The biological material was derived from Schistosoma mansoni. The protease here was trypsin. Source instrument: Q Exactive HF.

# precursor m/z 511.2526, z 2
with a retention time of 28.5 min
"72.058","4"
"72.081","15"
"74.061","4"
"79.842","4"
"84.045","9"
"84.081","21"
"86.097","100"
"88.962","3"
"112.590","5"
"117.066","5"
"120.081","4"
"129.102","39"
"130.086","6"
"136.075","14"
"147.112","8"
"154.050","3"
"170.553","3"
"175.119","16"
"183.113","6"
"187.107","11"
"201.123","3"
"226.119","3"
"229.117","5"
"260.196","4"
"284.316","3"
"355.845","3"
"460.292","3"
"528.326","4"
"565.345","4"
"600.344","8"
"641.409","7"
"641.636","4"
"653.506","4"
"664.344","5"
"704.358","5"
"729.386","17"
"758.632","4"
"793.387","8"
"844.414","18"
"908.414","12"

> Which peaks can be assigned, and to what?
[(175.12, "y1"), (460.29, "y4"), (664.34, "y6"), (793.39, "y7"), (908.41, "y8"), (229.12, "b2"), (600.34, "y6-CH4SO"), (729.39, "y7-CH4SO"), (844.41, "y8-CH4SO"), (201.12, "a2"), (74.06, "imm. T"), (84.05, "imm. E-H2O"), (86.10, "imm. L/I")]

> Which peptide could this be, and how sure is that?
IDEGM(ox)ATLR [0.99]

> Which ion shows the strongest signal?
The peak at m/z 86.097 belongs to imm. L/I, i.e. the immonium ion of leucine or isoleucine.